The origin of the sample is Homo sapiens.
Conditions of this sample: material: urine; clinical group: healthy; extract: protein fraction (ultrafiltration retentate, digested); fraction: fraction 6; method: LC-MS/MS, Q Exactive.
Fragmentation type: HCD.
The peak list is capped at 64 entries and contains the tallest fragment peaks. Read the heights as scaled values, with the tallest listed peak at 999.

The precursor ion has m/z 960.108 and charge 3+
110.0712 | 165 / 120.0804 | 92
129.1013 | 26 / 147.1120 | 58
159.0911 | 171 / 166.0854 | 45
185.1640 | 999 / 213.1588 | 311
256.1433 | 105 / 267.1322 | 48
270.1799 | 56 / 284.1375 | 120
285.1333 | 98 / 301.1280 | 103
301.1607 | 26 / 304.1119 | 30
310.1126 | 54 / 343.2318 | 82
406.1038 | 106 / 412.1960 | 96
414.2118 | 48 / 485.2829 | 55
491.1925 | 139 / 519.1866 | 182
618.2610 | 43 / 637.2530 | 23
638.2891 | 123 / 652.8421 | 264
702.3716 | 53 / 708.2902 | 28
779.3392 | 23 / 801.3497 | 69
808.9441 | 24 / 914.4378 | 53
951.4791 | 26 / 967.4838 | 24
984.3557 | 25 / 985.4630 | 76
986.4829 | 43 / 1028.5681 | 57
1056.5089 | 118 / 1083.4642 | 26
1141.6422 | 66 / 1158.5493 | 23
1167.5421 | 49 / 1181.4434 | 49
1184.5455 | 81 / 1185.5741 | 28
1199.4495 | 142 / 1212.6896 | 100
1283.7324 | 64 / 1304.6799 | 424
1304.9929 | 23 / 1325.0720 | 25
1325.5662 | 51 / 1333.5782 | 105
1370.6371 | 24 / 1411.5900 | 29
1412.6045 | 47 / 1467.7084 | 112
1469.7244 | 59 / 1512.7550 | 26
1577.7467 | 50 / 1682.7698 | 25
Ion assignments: 166.09: y1 +F | 267.13: y2 +T | 638.29: y5 +HFS | 801.35: y6 +Y | 914.44: y7 +L | 985.46: y8 +A | 1056.51: y9 +A | 1184.55: y10 +Q | 1370.64: y11 +W | 1467.71: y12 +P | 1682.77: y14 +SQ | 1333.58: y22 2+ | 213.16: b2 +IV | 270.18: b3 +G | 1411.59: b12 | 1167.54: y10-NH3 | 1577.75: y13-H2O | 1325.07: y22-NH3 2+ | 185.16: a2 | 256.14: internal PW-CO | 284.14: internal PW | 285.13: internal HF | 301.13: internal YH | 412.20: internal QPW | 414.21: internal LYH | 110.07: imm(H) | 120.08: imm(F) | 159.09: imm(W) | 1325.57: y22-NH3 2+ isotope | 1412.60: b12 isotope
Likeliest peptide: IVGGWEC[+57.0215]EQHSQPWQAALYHFSTF (confidence 0.99)
PTMs: carbamidomethylation on C7; Formula: C133H180N34O37S; Backbone bonds with an ion: 13 of 23; Protein match: Kallikrein-1 (KLK1, P06870); Position in protein: 25-48; Neutral mass: 2877.302 Da; Order not shown by the fragments: I1-V2, G4-H10, S11-Q12, H20-S22